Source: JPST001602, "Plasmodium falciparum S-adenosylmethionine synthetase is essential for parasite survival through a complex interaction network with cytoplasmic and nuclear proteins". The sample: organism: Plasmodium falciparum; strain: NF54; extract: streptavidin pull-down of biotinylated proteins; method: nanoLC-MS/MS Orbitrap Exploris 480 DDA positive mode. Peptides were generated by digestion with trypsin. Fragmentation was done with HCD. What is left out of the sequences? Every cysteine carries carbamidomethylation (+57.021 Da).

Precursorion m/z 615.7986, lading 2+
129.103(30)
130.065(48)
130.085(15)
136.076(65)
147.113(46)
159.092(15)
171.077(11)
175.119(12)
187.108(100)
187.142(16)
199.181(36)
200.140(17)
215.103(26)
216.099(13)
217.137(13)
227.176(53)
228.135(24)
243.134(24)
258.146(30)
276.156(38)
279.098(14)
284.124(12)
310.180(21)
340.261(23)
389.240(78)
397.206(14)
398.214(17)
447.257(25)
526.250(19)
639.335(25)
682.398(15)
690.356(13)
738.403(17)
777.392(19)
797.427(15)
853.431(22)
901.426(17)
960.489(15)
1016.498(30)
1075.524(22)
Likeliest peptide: DVYDVLTDYK (0.99)
Modified residues: none
Mass error: +0.9 ppm
Share of listed intensity explained: 39%
Backbone bonds with an ion: 7 of 9
Neutral mass: 1229.583 Da
Peaks accounted for:
* 147.113 = y1 +K
* 310.180 = y2 +Y
* 526.250 = y4 +TD
* 639.335 = y5 +L
* 738.403 = y6 +V
* 853.431 = y7 +D
* 1016.498 = y8 +Y
* 215.103 = b2 +DV
* 129.103 = y1-H2O
* 130.085 = y1-NH3
* 187.108 = a2
* 136.076 = imm Y
Likely also present: ESTIINLDYDTGHVLR/3 at m/z 615.98, with y1 175.119, y6 682.398, y7 797.427, y8 960.489, y9 1075.524